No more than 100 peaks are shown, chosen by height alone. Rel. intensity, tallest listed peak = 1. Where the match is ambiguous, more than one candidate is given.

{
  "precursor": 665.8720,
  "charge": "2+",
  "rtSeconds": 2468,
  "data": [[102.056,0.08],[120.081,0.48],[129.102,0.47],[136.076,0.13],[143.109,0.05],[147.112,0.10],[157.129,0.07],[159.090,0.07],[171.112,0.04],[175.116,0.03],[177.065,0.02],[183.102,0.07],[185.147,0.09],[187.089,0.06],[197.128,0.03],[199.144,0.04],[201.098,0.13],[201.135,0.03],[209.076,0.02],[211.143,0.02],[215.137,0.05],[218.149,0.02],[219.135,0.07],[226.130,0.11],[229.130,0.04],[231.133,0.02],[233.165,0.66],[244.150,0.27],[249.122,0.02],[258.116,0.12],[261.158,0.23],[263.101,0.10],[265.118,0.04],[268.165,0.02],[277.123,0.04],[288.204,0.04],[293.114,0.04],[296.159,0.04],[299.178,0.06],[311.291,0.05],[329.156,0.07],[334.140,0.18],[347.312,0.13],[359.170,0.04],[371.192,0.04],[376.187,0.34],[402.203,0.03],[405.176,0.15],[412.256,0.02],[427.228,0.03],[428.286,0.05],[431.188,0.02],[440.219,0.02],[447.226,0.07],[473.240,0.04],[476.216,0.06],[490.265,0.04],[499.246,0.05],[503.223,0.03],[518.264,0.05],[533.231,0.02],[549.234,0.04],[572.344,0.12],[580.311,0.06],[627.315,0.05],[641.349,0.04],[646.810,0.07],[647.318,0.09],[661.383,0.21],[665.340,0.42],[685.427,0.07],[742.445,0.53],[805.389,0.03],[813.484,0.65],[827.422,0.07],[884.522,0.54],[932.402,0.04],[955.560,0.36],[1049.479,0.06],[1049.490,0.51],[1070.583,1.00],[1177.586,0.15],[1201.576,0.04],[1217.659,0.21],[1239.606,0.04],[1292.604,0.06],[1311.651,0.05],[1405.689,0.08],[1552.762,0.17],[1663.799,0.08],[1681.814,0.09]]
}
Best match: IFDAAAGIQLSPK
How sure: 99%
Other possibilities: none in contention
PTMs: none
Elemental formula: C61H99N15O18
Calculated mass: 1329.7293 Da
Error: +0.1 ppm
Share of listed intensity explained: 56%
Cleavages seen: 9 of 12
Observed mass: 1329.729 Da
Identified fragments: 1070.583 [y11], 233.165 [a2], 813.484 [y8], 884.522 [y9], 742.445 [y7], 120.081 [imm(F)], 129.102 [y1-H2O], 955.560 [y10], 376.187 [b3], 261.158 [b2], 1217.659 [y12], 334.140 [int(FDA)], 405.176 [int(FDAA)], 572.344 [y5], 147.112 [y1], 263.101 [int(FD)], 447.226 [b4], 685.427 [y6], 518.264 [b5], 490.265 [a5], 171.112 [int(GI)], 412.256 [int(GIQL)]

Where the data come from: Proteolytic enzyme: trypsin.